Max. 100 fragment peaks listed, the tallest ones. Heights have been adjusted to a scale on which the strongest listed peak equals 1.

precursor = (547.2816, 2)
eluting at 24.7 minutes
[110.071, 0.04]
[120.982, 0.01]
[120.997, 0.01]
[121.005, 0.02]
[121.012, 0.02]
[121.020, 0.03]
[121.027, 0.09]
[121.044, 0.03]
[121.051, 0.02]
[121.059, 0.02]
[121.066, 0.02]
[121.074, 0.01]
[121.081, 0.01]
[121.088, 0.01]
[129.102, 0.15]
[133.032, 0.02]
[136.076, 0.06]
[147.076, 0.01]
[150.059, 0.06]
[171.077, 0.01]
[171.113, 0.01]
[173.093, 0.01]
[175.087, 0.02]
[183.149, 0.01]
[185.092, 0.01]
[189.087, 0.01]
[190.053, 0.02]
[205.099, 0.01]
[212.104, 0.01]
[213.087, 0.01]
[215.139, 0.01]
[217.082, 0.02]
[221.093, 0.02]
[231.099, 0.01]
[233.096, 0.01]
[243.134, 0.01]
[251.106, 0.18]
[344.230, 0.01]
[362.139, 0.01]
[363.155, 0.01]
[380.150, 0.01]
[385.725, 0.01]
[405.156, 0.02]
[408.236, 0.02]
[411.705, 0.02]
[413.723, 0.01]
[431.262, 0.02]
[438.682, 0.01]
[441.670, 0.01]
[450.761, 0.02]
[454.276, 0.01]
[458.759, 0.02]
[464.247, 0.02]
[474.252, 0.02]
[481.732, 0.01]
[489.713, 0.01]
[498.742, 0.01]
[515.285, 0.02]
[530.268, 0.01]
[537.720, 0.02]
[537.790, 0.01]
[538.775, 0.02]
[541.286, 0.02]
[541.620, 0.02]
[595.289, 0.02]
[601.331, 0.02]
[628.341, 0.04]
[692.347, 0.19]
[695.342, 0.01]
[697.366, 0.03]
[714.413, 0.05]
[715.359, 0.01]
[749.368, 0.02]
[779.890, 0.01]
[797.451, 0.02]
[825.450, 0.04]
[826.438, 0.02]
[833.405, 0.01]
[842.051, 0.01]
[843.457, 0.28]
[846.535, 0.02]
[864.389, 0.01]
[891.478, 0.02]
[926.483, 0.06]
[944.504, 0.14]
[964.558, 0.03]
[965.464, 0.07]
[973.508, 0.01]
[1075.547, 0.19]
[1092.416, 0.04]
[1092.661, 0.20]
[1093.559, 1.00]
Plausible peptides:
1. KSKQELETM - 99%
Modifications: none
Chemical formula: C45H80N12O17S
Theoretical neutral mass: 1092.5485 Da
Precursor error: +0.1 ppm
Intensity explained: 48%
Cleavages seen: 6 of 8
From protein: Tripartite motif-containing protein 16-like protein (TRIM16L, Q309B1)
Location: 48-56
Organism: Homo sapiens
Assignments: 1093.559 precursor; 843.457 b(7); 251.106 y(2); 944.504 b(8); 965.464 y(8); 150.059 y(1); 714.413 b(6); 825.450 b(7)-18; 601.331 b(5); 538.775 precursor-17^2+; 826.438 b(7)-17; 464.247 b(8)-17^2+; 454.276 b(4)-18; 413.723 b(7)-17^2+; 362.139 y(3)-18; 233.096 y(2)-18; 344.230 b(3); 380.150 y(3)

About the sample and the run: The sample is from Homo sapiens. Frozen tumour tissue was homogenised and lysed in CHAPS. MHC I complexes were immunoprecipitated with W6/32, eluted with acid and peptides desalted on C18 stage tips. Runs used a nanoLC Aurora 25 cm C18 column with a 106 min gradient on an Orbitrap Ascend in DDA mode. Conditions of this sample: material: primary tumor tissue (colon); clinical group: colorectal adenocarcinoma; extract: HLA class I peptides (W6/32 immunoprecipitation). Digestion enzyme: none used. Data were collected on Orbitrap Ascend.